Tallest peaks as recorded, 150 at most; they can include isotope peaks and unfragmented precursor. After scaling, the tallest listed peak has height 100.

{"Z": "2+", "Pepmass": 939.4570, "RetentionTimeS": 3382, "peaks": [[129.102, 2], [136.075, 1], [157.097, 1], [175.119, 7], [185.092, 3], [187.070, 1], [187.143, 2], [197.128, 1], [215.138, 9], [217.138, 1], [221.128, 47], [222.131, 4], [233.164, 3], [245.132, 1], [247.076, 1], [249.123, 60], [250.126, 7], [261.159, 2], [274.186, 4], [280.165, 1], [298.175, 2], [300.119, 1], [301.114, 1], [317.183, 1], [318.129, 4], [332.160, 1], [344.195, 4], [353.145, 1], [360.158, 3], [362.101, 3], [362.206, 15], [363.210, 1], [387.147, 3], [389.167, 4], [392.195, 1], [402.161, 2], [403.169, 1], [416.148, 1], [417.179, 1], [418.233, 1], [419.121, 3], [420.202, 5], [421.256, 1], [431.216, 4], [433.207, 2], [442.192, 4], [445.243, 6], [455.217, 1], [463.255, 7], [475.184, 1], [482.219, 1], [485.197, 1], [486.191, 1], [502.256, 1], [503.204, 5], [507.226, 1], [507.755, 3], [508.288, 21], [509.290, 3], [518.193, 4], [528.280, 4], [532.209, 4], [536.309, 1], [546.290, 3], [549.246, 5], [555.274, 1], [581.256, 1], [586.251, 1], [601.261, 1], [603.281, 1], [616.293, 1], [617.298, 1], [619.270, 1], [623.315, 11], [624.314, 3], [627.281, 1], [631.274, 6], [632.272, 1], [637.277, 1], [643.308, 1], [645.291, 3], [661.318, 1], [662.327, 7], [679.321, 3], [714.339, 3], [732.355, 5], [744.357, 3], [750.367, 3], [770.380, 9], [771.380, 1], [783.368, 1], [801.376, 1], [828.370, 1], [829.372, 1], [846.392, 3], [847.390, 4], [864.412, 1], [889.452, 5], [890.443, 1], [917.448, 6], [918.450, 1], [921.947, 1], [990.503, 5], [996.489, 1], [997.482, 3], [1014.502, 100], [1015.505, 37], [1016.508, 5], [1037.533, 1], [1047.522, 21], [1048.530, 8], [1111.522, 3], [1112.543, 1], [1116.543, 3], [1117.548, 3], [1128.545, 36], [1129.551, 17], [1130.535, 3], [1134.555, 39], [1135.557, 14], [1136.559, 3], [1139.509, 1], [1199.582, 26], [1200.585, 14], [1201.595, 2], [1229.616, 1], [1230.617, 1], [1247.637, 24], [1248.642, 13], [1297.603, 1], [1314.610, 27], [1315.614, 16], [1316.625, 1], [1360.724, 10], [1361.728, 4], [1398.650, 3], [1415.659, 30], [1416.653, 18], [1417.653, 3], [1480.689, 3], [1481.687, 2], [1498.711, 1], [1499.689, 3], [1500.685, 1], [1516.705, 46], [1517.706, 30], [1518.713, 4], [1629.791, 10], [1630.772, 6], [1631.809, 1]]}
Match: TFITTDANPFFDSFVR
Estimated probability: 0.99
Not ruled out: none
Modifications: none | Formula: C88H124N20O26 | Monoisotopic mass: 1876.8996 Da | Mass error: -0.1 ppm | Matched intensity: 71% | Source protein: leucine--tRNA ligase (NEZAVI_LOCUS14433, A0A9P0HPD2) | Observed mass: 1876.899 Da
Peaks accounted for: 175.119 (y1), 187.070 (int(DA)), 187.143 (int(IT-CO)), 197.128 (int(IT-H2O)), 215.138 (int(IT)), 221.128 (a2), 222.131 (a2+i), 233.164 (int(FI-CO)), 249.123 (b2), 250.126 (b2+i), 261.159 (int(FI)), 274.186 (y2), 300.119 (int(TTD-H2O)), 301.114 (int(DAN)), 318.129 (int(TTD)), 344.195 (b3-H2O), 362.206 (b3), 363.210 (b3+i), 389.167 (int(TTDA)), 392.195 (int(PFF)), 402.161 (int(TDAN)), 421.256 (y3), 431.216 (int(ITTD)), 445.243 (b4-H2O), 463.255 (b4), 507.226 (int(PFFD)), 507.755 (y8(2+)), 508.288 (y4), 509.290 (y4+i), 546.290 (b5-H2O), 623.315 (y5), 624.314 (y5+i), 661.318 (b6-H2O), 732.355 (b7-H2O), 750.367 (b7), 770.380 (y6), 771.380 (y6+i), 846.392 (b8-H2O), 847.390 (b8-NH3), 864.412 (b8), 917.448 (y7), 918.450 (y7+i), 996.489 (y8-H2O), 997.482 (y8-NH3), 1014.502 (y8), 1015.505 (y8+i), 1016.508 (y8+2i), 1111.522 (y9-NH3), 1128.545 (y9), 1129.551 (y9+i), 1199.582 (y10), 1200.585 (y10+i), 1201.595 (y10+2i), 1314.610 (y11), 1315.614 (y11+i), 1316.625 (y11+2i), 1415.659 (y12), 1416.653 (y12+i), 1417.653 (y12+2i), 1499.689 (y13-NH3), 1500.685 (y13-NH3+i), 1516.705 (y13), 1517.706 (y13+i), 1518.713 (y13+2i), 1629.791 (y14)
Further peaks fit a co-eluting peptide: GVDDMLLSGTNILENMR, charge 2, m/z 939.46; its peaks: 157.097 (b2), 387.147 (b4), 420.202 (y3), 518.193 (b5), 549.246 (y4), 631.274 (b6), 662.327 (y5), 744.357 (b7), 889.452 (y7), 990.503 (y8), 1047.522 (y9), 1134.555 (y10), 1247.637 (y11), 1360.724 (y12)

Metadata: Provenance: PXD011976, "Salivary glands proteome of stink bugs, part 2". organism=Nezara viridula. Experimental condition: material: salivary glands; sex and stage: mature female; extract: soluble protein extract, trypsin digest. The proteins underwent trypsin digestion. Spectra were acquired on Q Exactive Plus.